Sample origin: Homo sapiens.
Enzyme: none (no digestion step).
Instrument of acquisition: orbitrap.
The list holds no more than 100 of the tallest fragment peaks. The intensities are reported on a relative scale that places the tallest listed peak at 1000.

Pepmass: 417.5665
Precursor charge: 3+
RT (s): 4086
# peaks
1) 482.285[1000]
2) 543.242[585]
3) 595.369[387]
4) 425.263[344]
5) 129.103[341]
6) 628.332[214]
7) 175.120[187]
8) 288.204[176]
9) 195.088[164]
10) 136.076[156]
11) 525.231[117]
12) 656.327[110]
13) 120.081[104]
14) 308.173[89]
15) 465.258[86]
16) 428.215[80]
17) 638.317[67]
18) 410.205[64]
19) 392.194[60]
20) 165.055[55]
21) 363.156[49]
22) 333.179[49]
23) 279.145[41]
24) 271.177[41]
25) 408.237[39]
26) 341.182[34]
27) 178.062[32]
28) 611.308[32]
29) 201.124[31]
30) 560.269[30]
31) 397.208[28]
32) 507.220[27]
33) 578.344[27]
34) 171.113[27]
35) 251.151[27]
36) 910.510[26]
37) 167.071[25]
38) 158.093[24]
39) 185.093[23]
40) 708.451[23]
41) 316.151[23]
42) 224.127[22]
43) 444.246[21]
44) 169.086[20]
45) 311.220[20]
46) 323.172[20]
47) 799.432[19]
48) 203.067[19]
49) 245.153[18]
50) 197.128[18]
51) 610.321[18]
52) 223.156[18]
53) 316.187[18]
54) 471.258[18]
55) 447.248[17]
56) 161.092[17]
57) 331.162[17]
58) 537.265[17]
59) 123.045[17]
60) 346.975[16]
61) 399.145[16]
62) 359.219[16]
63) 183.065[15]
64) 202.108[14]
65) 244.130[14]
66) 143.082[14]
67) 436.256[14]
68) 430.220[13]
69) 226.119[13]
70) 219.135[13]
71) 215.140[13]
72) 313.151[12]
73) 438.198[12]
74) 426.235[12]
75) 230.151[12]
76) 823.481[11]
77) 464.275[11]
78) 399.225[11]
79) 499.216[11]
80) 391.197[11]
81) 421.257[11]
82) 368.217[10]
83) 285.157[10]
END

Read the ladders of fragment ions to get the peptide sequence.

Neutral mass 1249.678 Da (precursor m/z 417.5665, 3+).

y series, reading in from the C-terminus, initial value water plus a proton (19.018):
y1 175.120: +156.102 = R
y2 288.204: +113.084 = L/I
y3 425.263: +137.059 = H
y4 482.285: +57.022 = G
y5 595.369: +113.084 = L/I
y6 708.451: +113.082 = L/I
y7 823.481: +115.030 = D
y8 910.510: +87.029 = S
Between the last y ion and the whole peptide (MH+): 340.17 = a gap, not read here

b ions in order from the N-terminus, measured from a proton (1.007):
b ion 341.182: +340.175 = a gap, not read here
b ion 428.215: +87.033 = S
b ion 543.242: +115.027 = D
b ion 656.327: +113.085 = L/I

That gives [340.175]SDLLGHLR; these steps do not settle the rest. Each L may be isoleucine.

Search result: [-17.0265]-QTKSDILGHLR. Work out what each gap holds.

[-17.0265]-QTK accounts for the 340.175 gap (calc. 340.175).
The peptide's calculated mass is 1249.678 Da.

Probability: 99%
Marked peaks: [(482.285, "y4+"), (543.242, "b5+"), (595.369, "y5+"), (425.263, "y3+"), (628.332, "a6+"), (175.120, "y1+"), (288.204, "y2+"), (195.088, "internal GH"), (525.231, "b5-H2O+"), (656.327, "b6+"), (308.173, "internal LGH"), (465.258, "y4-NH3+"), (428.215, "b4+"), (638.317, "b6-H2O+"), (410.205, "b4-H2O+"), (271.177, "y2-NH3+"), (408.237, "y3-NH3+"), (341.182, "b3+"), (578.344, "y5-NH3+"), (171.113, "internal LG"), (251.151, "internal HL"), (910.510, "y8+"), (158.093, "y1-NH3+"), (185.093, "a2+"), (708.451, "y6+"), (316.151, "internal SDI"), (444.246, "internal KSDI"), (323.172, "b3-H2O+"), (203.067, "internal SD"), (223.156, "internal HL-CO"), (447.248, "y8-NH3++"), (331.162, "internal KSD"), (313.151, "internal KSD-H2O"), (230.151, "internal TK"), (823.481, "y7+"), (464.275, "y4-H2O+"), (399.225, "internal DILG"), (421.257, "internal ILGH")]